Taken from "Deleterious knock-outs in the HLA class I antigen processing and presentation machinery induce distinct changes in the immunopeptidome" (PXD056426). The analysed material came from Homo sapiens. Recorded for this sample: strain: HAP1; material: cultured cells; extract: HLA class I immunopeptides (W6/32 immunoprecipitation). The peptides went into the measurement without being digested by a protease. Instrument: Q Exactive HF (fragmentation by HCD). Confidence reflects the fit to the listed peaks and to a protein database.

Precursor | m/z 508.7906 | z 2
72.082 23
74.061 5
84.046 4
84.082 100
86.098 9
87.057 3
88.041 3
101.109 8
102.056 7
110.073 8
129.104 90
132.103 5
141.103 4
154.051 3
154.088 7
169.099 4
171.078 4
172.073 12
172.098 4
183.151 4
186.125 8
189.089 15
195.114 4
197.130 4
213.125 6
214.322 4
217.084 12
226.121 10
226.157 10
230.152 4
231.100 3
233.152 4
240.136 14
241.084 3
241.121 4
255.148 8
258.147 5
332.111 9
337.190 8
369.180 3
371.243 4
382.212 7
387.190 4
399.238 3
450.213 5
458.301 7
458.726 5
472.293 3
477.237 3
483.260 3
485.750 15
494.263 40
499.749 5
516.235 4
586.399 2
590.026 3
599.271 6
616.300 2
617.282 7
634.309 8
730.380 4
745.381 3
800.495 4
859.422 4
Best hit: SEDVKPKTL
How sure: 0.99
Precursor error: +11.5 ppm
Matched intensity: 37%
Bond coverage: 6 of 8
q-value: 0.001
Organism: Homo sapiens
Neutral mass: 1015.567 Da
Residues the ladder does not order: S1-E2, P6-K7
Marked peaks: 72.08: immonium V, 74.06: immonium T, 84.05: immonium E-H2O, 84.08: immonium K-NH3, 86.10: immonium L/I, 88.04: immonium D, 101.11: immonium K, 102.06: immonium E, 132.10: y1, 189.09: a2, 217.08: b2, 233.15: y2, 332.11: b3, 458.30: y4, 586.40: y5, 800.50: y7